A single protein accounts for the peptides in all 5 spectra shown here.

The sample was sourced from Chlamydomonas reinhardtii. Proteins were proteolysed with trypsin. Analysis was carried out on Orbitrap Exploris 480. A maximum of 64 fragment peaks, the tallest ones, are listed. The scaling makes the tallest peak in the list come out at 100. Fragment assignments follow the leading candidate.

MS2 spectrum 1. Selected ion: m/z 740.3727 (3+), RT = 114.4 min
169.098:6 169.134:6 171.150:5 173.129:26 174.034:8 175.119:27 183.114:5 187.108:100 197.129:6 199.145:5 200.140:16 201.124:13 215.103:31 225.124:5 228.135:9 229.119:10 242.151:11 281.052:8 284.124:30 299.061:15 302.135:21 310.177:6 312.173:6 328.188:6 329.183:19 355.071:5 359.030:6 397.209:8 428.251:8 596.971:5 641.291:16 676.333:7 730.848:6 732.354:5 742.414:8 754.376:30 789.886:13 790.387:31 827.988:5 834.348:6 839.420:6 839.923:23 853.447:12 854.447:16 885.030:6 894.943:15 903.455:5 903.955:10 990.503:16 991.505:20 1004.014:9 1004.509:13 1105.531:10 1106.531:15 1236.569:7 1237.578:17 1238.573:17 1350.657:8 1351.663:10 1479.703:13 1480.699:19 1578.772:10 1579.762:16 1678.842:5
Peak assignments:
175.119,y1+
187.108,a2+
215.103,b2+
284.124,b3-H2O+
302.135,b3+
310.177,int VVE-H2O
328.188,int VVE
329.183,int SIQ
397.209,b4-H2O+
428.251,int VSIQ
641.291,y5+
730.848,y12-H2O++
754.376,y6+
853.447,y7+
990.503,y8+
991.505,y8+ 13C
1105.531,y9+
1236.569,y10+
Proposed sequence: DVSIQVVELMDHVLSTYDR, 99%

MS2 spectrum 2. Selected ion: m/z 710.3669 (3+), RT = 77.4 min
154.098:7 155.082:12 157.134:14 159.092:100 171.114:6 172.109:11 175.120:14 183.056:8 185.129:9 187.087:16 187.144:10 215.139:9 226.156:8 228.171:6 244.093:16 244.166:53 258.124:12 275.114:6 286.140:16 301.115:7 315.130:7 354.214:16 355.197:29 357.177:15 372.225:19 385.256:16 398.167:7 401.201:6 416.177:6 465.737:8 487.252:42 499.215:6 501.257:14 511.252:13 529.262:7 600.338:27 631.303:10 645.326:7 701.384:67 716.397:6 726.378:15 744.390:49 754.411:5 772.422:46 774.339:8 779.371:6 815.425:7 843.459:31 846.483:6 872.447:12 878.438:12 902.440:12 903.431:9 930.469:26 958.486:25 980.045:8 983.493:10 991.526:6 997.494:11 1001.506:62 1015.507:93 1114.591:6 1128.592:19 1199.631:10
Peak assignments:
157.134,int AL-CO
159.092,imm W
171.114,int LG
185.129,int AL
187.144,int TI-CO
215.139,int TI
226.156,y2-H2O+
228.171,b2+
244.093,int DQ
244.166,y2+
258.124,int WA
286.140,int LGD
315.130,int GDAA
354.214,b4-H2O+
355.197,b4-NH3+
357.177,int IDQ
372.225,b4+
401.201,int ATID
465.737,b9++
487.252,b5+
501.257,b10++
600.338,y5+
631.303,b7+
701.384,y6+
716.397,a8+
726.378,b8-H2O+
744.390,b8+
754.411,y7-H2O+
772.422,y7+
843.459,y8+
930.469,b9+
958.486,y9+
983.493,b10-H2O+
997.494,y10-H2O+
1001.506,b10+
1015.507,y10+
1114.591,b11+
1128.592,y11+
1199.631,y12+
Proposed sequence: VKGSDGSIWALGDAATIDQPK, 99%

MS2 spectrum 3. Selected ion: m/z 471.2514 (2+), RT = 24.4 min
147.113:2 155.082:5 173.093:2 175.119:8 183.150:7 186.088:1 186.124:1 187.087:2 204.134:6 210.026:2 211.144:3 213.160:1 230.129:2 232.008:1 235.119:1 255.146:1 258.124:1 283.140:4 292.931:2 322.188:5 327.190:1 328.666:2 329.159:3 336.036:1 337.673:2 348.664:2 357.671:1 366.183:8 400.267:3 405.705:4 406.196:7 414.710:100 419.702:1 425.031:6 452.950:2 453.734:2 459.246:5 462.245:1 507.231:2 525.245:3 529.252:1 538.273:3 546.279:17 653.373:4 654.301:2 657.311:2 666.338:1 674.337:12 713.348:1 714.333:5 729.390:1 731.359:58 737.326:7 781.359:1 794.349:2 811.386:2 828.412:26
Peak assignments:
155.082,int PG
175.119,y1+
183.150,a2+
186.088,int GQ
211.144,b2+
283.140,int PGQ
322.188,y2+
328.666,y5-H2O++
329.159,y5-NH3++
337.673,y5++
357.671,y6-NH3++
366.183,y6++
405.705,y7-H2O++
406.196,y7-NH3++
414.710,y7++
459.246,y3+
462.245,precursor-H2O++
507.231,int PGQSH
529.252,y4-NH3+
546.279,y4+
654.301,int PGQSHF
657.311,y5-NH3+
674.337,y5+
713.348,y6-H2O+
714.333,y6-NH3+
731.359,y6+
811.386,y7-NH3+
828.412,y7+
Proposed sequence: LPGQSHFR, 99%

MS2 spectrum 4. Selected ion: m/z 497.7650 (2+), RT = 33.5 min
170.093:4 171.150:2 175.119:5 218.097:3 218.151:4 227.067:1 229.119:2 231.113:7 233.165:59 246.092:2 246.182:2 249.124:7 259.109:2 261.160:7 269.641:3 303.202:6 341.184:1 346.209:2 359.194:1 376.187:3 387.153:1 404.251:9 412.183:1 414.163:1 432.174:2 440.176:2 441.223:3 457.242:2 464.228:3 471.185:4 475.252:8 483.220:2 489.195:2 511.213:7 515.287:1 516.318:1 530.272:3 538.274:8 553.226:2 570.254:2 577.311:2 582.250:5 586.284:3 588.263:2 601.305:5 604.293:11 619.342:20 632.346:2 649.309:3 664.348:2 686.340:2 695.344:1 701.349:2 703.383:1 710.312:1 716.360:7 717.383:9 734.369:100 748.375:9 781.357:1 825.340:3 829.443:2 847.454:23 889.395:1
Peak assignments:
229.119,int LD
233.165,a2+
246.182,y2+
261.160,b2+
303.202,y3+
376.187,b3+
404.251,y4+
432.174,int DSQT
515.287,y5-NH3+
619.342,y6+
716.360,y7-H2O+
734.369,y7+
829.443,y8-H2O+
847.454,y8+
Proposed sequence: FLDSQTGVK, 99%

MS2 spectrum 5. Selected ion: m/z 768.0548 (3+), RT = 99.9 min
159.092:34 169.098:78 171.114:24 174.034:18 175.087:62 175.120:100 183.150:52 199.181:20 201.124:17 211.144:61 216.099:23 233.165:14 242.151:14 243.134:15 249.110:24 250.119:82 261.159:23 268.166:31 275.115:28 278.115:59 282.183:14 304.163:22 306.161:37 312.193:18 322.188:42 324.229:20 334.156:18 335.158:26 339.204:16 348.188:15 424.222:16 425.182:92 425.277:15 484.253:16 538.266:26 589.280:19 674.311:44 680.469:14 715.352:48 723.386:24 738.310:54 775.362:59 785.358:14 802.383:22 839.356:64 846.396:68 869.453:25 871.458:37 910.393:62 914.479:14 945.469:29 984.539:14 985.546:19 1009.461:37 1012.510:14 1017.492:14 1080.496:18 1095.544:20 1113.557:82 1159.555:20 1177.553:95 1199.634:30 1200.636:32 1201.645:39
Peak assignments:
175.120,y1+
242.151,int AVA
250.119,a2+
268.166,int PAV
278.115,b2+
282.183,int LPA
304.163,y2+
312.193,int TPL
324.229,int PLL
339.204,int PAVA
424.222,int YFL
425.182,b3+
425.277,int TPLL
538.266,b4+
589.280,y11++
674.311,y6-CH4SO+
738.310,y6+
775.362,y7-CH4SO+
785.358,b6-NH3+
802.383,b6+
839.356,y7+
846.396,y8-CH4SO+
910.393,y8+
945.469,y9-CH4SO+
1009.461,y9+
1012.510,b8+
1080.496,y10+
1113.557,y11-CH4SO+
1177.553,y11+
Proposed sequence: NYFLYTPLLPAVATGTM(+15.99)EER, 99%

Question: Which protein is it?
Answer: NADH:ubiquinone reductase (non-electrogenic) (CHLRE_19g750547v5, A0A2K3CNE3).

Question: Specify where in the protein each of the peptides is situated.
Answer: NYFLYTPLLPAVATGTMEER (113-132), DVSIQVVELMDHVLSTYDR (278-296), LPGQSHFR (363-370), VKGSDGSIWALGDAATIDQPK (380-400), FLDSQTGVK (462-470).

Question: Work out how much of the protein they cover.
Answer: 77 out of 635 residues (12%).